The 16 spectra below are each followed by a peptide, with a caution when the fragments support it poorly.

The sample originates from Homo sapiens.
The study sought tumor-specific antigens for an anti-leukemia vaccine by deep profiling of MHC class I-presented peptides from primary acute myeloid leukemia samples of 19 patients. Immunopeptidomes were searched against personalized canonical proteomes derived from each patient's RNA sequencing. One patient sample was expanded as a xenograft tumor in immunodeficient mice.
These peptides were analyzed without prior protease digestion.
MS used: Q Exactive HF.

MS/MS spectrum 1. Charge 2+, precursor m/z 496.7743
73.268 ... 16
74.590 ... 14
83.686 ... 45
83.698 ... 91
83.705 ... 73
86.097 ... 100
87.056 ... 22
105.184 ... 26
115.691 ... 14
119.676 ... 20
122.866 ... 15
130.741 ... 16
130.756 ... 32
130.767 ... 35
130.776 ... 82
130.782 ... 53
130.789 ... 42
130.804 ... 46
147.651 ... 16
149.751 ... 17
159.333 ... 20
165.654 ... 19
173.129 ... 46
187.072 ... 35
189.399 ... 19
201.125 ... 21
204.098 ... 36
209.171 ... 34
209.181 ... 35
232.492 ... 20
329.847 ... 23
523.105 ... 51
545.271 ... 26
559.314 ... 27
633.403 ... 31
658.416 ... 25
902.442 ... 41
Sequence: none found
Observed mass: 991.534 Da

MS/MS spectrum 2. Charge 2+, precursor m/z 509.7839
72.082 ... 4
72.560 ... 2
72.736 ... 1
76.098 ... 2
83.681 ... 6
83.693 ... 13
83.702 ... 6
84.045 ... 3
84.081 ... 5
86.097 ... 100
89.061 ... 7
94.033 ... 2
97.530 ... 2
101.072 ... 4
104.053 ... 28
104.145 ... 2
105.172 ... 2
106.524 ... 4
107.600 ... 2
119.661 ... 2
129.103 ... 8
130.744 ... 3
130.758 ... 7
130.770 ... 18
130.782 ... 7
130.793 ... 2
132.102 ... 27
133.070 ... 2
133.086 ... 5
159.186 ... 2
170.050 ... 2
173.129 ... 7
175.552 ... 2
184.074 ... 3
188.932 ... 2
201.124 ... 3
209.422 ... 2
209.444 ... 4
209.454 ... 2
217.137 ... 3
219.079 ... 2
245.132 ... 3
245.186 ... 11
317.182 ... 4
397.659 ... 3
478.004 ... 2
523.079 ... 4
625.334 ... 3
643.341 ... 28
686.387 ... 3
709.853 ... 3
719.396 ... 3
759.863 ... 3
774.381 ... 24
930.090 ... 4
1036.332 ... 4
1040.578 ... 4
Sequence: KTSPTQMLI
Estimated confidence: more likely than not, 75%
Observed mass: 1017.553 Da
What each peak is: 84.045 Q-NH3 immonium, 84.081 K-NH3 immonium, 86.097 L/I immonium, 101.072 Q immonium, 104.053 M immonium, 132.102 y1, 217.137 internal-ML-CO, 245.132 internal-ML, 245.186 y2, 317.182 b3, 625.334 b6-H2O, 643.341 b6, 774.381 b7

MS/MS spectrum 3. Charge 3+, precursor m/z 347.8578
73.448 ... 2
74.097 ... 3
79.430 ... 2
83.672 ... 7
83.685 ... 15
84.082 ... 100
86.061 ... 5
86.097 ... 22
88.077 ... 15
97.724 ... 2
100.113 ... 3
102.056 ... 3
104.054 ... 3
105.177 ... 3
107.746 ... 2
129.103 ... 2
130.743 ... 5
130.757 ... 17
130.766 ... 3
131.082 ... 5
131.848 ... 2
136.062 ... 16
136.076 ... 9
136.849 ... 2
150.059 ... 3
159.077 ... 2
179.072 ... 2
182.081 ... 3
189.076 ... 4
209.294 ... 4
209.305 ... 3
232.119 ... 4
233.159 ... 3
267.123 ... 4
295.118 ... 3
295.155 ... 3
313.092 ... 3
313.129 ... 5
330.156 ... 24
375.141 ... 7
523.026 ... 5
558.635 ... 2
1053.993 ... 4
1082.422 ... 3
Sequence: unassigned
Observed mass: 1040.552 Da

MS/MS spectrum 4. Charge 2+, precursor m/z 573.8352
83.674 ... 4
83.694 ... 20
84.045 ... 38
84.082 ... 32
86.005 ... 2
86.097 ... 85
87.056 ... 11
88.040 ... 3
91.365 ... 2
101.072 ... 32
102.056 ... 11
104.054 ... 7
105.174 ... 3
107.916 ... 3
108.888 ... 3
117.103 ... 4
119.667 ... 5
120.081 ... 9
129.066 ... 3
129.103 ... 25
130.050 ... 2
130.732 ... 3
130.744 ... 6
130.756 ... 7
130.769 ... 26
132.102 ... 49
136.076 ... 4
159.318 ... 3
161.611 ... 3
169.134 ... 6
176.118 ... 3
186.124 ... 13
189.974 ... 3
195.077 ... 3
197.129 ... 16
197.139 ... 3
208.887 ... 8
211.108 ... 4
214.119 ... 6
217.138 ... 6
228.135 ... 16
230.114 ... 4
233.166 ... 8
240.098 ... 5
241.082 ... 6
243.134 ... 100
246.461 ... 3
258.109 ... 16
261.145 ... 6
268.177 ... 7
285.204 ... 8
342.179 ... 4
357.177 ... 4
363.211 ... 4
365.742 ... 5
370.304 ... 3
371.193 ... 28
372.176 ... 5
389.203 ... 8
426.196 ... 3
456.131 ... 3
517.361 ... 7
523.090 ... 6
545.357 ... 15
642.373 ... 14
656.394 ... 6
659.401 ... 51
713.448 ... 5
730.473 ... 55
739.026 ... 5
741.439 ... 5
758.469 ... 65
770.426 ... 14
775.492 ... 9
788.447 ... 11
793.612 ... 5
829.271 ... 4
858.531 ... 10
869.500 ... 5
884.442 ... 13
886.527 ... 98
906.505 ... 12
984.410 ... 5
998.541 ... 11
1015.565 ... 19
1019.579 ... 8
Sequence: KRFLNVQEL
Estimated confidence: highly likely, 95%
Calculated monoisotopic mass: 1145.6557 Da | Observed mass: 1145.656 Da
What each peak is: 84.045 E-H2O immonium, 84.082 K-NH3 immonium, 86.097 L/I immonium, 87.056 N immonium, 101.072 Q immonium, 102.056 E immonium, 120.081 F immonium, 132.102 y1, 186.124 internal-NV-CO, 214.119 internal-NV, 228.135 internal-LN, 230.114 internal-QE-CO, 240.098 internal-QE-H2O, 243.134 y2-H2O, 258.109 internal-QE, 261.145 y2, 268.177 b2-NH3, 285.204 b2, 342.179 internal-NVQ, 357.177 internal-VQE, 371.193 y3-H2O, 372.176 y3-NH3, 389.203 y3, 517.361 a4, 545.357 b4, 642.373 b5-NH3, 659.401 b5, 730.473 a6, 741.439 b6-NH3, 758.469 b6, 858.531 a7, 869.500 b7-NH3, 886.527 b7, 998.541 b8-NH3, 1015.565 b8

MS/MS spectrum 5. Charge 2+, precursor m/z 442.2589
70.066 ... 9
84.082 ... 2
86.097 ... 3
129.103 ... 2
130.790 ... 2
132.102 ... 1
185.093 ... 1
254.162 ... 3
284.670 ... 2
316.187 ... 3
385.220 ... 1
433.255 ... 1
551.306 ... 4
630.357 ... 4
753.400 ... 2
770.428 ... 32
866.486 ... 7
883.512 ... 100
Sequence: no reliable match
Observed mass: 882.503 Da

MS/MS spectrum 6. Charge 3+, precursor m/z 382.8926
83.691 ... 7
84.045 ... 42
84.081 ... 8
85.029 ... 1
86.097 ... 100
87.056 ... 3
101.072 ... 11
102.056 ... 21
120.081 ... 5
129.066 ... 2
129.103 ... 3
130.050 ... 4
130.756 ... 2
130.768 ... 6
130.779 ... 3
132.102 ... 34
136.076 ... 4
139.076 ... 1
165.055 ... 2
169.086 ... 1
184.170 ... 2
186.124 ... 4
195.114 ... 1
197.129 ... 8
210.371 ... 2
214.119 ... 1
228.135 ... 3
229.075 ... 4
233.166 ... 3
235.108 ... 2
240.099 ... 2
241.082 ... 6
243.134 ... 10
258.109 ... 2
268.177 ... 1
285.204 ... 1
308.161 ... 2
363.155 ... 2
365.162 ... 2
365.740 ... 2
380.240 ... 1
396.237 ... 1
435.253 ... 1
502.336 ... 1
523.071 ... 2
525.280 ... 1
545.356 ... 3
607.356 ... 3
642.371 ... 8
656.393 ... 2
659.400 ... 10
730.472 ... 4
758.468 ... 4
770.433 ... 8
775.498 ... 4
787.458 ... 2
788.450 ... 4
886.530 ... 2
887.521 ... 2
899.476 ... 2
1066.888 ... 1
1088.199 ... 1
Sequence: KRFLNVQEL
Estimated confidence: almost certain, 98%
Calculated monoisotopic mass: 1145.6557 Da | Observed mass: 1145.656 Da
What each peak is: 84.045 E-H2O immonium, 84.081 K-NH3 immonium, 86.097 L/I immonium, 87.056 N immonium, 101.072 Q immonium, 102.056 E immonium, 120.081 F immonium, 132.102 y1, 186.124 internal-NV-CO, 214.119 internal-NV, 228.135 internal-LN, 240.099 internal-QE-H2O, 243.134 y2-H2O, 258.109 internal-QE, 268.177 b2-NH3, 285.204 b2, 435.253 b7-NH3²⁺, 545.356 b4, 642.371 b5-NH3, 659.400 b5, 730.472 a6, 758.468 b6, 886.530 b7

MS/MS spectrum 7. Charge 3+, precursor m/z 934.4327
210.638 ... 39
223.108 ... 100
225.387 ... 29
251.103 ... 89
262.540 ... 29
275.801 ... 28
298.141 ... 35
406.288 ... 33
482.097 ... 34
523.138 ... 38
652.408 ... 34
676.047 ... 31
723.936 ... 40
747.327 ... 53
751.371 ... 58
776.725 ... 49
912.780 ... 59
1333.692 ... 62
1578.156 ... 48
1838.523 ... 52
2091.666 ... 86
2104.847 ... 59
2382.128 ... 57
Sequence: no reliable match
Observed mass: 2800.276 Da

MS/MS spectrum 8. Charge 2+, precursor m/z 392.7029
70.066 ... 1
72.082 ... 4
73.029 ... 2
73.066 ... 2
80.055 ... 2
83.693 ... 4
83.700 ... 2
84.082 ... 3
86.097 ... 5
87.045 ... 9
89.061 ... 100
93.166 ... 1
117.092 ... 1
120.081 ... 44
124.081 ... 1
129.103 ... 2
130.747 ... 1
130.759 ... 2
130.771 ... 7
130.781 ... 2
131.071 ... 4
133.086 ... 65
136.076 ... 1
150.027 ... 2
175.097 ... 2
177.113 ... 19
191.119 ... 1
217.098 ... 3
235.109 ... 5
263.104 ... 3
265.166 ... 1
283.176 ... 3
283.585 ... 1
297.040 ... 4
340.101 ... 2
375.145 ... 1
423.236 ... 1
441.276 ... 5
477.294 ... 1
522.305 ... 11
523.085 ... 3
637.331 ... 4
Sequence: no peptide assigned
Observed mass: 783.391 Da

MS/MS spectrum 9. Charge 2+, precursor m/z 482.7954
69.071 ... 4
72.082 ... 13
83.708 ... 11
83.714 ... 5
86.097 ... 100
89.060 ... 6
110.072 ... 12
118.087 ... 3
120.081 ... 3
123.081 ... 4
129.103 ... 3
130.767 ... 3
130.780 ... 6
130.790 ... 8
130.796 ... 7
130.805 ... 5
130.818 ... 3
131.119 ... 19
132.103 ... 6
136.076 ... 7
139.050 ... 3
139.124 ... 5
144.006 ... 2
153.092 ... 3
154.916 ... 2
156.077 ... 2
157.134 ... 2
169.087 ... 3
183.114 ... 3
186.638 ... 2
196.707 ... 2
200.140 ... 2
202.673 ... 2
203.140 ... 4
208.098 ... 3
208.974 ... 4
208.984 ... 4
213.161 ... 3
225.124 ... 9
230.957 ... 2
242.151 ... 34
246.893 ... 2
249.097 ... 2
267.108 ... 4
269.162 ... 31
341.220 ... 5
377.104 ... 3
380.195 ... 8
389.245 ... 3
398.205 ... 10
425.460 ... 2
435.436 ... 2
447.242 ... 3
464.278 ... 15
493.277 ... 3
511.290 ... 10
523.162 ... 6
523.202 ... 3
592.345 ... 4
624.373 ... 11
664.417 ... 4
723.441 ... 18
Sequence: IQVLIEHI
Estimated confidence: almost certain, 98%
Calculated monoisotopic mass: 963.5753 Da | Observed mass: 963.576 Da
What each peak is: 72.082 V immonium, 86.097 L/I immonium, 110.072 H immonium, 132.103 y1, 213.161 internal-VL, 225.124 b2-NH3, 242.151 b2, 249.097 internal-EH-H2O, 267.108 internal-EH, 269.162 y2, 341.220 b3, 380.195 y3-H2O, 398.205 y3, 493.277 y4-H2O, 511.290 y4, 624.373 y5, 723.441 y6

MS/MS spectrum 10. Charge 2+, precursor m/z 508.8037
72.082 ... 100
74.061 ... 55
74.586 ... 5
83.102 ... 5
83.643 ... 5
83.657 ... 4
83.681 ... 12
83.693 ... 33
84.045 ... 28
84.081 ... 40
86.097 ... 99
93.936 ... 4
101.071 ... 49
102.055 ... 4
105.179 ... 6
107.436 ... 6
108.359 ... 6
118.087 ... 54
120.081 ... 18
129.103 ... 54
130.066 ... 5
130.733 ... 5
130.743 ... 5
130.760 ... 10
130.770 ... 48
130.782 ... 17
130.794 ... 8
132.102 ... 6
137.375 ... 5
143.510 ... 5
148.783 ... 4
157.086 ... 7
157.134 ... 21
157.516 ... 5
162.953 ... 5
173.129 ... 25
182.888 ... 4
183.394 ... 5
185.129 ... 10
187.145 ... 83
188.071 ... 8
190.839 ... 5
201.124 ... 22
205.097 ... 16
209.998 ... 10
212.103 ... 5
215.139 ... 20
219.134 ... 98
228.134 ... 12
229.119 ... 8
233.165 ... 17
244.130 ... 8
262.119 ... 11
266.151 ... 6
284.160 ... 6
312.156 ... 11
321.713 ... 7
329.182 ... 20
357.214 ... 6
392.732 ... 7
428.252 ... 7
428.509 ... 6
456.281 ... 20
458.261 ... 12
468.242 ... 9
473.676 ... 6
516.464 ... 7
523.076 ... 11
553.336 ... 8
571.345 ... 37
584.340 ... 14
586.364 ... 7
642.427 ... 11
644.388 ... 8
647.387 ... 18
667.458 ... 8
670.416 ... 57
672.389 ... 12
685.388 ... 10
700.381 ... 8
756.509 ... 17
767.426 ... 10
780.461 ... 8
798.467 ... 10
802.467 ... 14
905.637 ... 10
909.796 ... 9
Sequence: TLKDIVQTV
Estimated confidence: highly likely, 95%
Calculated monoisotopic mass: 1015.5914 Da | Observed mass: 1015.593 Da
What each peak is: 72.082 V immonium, 74.061 a1, 84.045 Q-NH3 immonium, 84.081 K-NH3 immonium, 86.097 L/I immonium, 101.071 Q immonium, 118.087 y1, 187.145 a2, 201.124 y2-H2O, 215.139 b2, 219.134 y2, 228.134 internal-VQ, 229.119 internal-DI, 244.130 internal-KD, 329.182 y3-H2O, 357.214 internal-LKD, 392.732 y7-H2O²⁺, 428.252 y4-H2O, 456.281 internal-KDIV, 458.261 b4, 553.336 b5-H2O, 571.345 b5, 670.416 b6, 780.461 b7-H2O, 798.467 b7, 802.467 y7

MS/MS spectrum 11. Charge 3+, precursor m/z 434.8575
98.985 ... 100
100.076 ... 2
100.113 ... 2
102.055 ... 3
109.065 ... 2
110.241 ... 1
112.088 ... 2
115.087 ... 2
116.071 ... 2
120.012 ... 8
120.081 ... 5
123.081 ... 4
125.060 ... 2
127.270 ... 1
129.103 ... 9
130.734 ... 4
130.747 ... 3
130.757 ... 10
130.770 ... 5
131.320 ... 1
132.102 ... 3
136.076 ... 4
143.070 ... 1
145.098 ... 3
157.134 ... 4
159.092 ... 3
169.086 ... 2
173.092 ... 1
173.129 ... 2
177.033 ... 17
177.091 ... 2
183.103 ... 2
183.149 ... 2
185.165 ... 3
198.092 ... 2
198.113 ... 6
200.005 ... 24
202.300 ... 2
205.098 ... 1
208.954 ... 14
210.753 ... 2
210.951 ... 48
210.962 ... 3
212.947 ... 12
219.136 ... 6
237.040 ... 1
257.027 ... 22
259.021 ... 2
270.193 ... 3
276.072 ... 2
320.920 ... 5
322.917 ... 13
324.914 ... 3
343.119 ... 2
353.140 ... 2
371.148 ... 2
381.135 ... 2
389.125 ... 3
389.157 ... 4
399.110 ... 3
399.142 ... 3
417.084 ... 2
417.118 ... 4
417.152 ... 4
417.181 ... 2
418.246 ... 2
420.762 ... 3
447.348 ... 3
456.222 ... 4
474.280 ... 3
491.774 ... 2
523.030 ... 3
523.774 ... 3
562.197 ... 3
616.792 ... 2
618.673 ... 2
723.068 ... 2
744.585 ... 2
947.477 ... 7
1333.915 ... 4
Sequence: unknown
Observed mass: 1301.551 Da

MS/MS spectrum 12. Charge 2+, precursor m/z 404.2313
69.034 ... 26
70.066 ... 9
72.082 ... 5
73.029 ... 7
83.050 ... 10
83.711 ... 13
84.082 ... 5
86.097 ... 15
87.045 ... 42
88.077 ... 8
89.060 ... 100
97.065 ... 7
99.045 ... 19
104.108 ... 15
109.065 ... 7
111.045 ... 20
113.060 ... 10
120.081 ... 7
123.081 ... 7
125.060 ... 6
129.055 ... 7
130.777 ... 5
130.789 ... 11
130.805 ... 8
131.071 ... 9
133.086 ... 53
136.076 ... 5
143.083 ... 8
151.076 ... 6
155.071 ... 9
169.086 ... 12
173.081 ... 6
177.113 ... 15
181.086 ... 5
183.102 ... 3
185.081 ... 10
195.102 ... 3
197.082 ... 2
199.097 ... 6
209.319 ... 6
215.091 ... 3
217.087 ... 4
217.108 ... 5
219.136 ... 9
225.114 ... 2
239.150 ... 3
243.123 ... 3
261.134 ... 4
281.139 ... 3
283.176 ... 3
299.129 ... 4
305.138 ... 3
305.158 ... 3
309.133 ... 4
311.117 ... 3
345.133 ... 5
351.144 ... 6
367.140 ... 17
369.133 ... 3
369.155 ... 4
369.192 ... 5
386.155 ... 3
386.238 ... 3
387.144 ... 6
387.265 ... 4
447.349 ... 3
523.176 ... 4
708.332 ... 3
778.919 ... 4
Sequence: unknown
Observed mass: 806.448 Da

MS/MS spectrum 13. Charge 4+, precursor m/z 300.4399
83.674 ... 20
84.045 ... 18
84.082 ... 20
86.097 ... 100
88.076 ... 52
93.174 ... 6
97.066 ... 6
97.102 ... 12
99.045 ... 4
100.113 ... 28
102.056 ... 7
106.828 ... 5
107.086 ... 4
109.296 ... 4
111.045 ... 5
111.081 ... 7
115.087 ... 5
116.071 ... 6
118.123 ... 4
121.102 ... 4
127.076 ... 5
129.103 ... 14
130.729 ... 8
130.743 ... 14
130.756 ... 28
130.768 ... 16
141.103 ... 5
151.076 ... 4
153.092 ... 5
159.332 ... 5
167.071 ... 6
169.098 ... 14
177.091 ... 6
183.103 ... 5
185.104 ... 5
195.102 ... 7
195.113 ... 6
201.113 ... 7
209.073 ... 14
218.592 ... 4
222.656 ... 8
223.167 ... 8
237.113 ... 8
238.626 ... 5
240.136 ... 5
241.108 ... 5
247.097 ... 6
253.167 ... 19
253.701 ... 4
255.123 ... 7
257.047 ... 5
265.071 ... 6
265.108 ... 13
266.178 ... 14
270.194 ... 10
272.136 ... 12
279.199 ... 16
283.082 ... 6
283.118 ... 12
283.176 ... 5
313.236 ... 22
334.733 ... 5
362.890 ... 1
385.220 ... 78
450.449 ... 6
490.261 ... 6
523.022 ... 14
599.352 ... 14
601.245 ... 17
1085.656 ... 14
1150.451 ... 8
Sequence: IRDEKIRRL
Estimated confidence: highly likely, 90%
Calculated monoisotopic mass: 1197.7306 Da | Observed mass: 1197.730 Da
What each peak is: 84.045 E-H2O immonium, 84.082 K-NH3 immonium, 86.097 L/I immonium, 102.056 E immonium, 222.656 y3²⁺, 253.167 b2-NH3, 270.194 b2, 279.199 y4²⁺, 334.733 y5-NH3²⁺, 385.220 b3, 1085.656 y8

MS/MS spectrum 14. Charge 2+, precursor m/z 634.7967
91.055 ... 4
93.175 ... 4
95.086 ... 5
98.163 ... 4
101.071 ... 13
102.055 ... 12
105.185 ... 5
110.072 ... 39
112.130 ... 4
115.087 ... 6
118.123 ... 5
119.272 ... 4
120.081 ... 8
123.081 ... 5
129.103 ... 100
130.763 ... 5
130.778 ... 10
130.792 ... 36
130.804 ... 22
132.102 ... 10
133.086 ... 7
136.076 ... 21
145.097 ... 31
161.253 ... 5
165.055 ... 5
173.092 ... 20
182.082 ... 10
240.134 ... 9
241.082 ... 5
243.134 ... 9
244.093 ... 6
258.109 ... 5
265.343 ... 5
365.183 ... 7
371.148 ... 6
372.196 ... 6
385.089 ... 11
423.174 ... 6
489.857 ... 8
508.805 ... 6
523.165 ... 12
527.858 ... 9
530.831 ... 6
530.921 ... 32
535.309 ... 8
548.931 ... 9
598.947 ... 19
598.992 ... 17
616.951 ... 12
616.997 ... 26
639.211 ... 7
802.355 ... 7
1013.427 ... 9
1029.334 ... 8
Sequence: unidentified
Observed mass: 1267.579 Da

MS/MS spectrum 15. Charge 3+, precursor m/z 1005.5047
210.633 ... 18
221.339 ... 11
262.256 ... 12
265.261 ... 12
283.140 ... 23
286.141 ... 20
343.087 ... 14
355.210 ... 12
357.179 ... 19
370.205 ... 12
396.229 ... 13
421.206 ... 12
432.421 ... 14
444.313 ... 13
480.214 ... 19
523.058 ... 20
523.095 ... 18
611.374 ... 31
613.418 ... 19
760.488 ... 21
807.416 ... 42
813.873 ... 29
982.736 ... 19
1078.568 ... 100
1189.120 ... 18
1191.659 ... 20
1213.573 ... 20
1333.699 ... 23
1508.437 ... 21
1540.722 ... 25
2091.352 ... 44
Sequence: no confident match
Observed mass: 3013.492 Da

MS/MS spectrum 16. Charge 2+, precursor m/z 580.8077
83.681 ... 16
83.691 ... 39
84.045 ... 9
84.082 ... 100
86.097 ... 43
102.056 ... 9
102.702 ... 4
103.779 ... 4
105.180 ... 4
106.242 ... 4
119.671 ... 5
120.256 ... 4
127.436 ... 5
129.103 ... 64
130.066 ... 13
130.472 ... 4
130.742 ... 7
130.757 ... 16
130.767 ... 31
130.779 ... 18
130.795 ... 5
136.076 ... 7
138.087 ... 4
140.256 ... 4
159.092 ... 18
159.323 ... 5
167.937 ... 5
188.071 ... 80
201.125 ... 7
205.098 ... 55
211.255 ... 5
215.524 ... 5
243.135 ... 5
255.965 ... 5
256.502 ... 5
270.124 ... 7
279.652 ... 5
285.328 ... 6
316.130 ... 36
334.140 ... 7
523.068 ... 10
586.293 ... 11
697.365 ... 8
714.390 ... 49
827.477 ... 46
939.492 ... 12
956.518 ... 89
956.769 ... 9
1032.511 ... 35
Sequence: KSIRNDIEW
Estimated confidence: highly likely, 95%
Calculated monoisotopic mass: 1159.5986 Da | Observed mass: 1159.601 Da
What each peak is: 84.045 E-H2O immonium, 84.082 K-NH3 immonium, 86.097 L/I immonium, 102.056 E immonium, 159.092 W immonium, 201.125 internal-SI, 205.098 y1, 243.135 internal-IE, 316.130 y2-H2O, 334.140 y2, 697.365 b6-NH3, 714.390 b6, 827.477 b7, 939.492 b8-NH3, 956.518 b8, 1032.511 y8